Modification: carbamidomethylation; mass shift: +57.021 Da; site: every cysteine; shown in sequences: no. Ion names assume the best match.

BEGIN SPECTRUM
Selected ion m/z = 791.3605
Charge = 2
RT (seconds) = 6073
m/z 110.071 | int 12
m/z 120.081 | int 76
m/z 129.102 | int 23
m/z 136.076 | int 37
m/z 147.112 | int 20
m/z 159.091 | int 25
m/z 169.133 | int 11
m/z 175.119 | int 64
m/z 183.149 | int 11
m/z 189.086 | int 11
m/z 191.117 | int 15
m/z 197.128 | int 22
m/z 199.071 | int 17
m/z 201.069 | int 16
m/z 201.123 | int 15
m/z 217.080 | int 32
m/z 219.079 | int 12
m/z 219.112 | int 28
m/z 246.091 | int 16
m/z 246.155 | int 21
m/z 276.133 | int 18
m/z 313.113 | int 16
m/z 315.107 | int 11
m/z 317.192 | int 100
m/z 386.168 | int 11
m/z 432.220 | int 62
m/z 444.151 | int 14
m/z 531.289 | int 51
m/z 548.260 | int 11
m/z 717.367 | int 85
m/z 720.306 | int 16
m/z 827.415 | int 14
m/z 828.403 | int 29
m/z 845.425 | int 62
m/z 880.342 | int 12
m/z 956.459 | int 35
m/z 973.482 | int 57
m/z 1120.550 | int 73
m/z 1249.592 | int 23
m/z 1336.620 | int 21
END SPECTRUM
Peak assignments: F immonium 120.08, W immonium 159.09, y1 175.12, internal-SE-CO 189.09, internal-SE-H2O 199.07, internal-MS-H2O 201.07, internal-SE 217.08, internal-MS 219.08, b3 246.09, y2 246.16, internal-FQ 276.13, y3 317.19, y4 432.22, b5-H2O 444.15, y5 531.29, y6 717.37, y7-H2O 827.42, y7-NH3 828.40, y7 845.43, y8-NH3 956.46, y8 973.48, y9 1120.55, y10 1249.59, y11 1336.62
Sequences that fit:
* GGMSEFQQWVDAAR (firm)
Modified residues: none
Theoretical neutral mass: 1580.7042 Da
Precursor mass error: +1.4 ppm
Share of listed intensity explained: 77%
Bond coverage: 11 of 13
Measured neutral mass: 1580.706 Da
Residues the ladder does not order: G1-M3

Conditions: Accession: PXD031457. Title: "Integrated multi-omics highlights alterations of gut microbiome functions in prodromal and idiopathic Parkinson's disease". Recorded for this sample: organism: human gut metagenome; material: feces. Proteins were proteolysed with trypsin. Spectra were acquired on Q Exactive HF.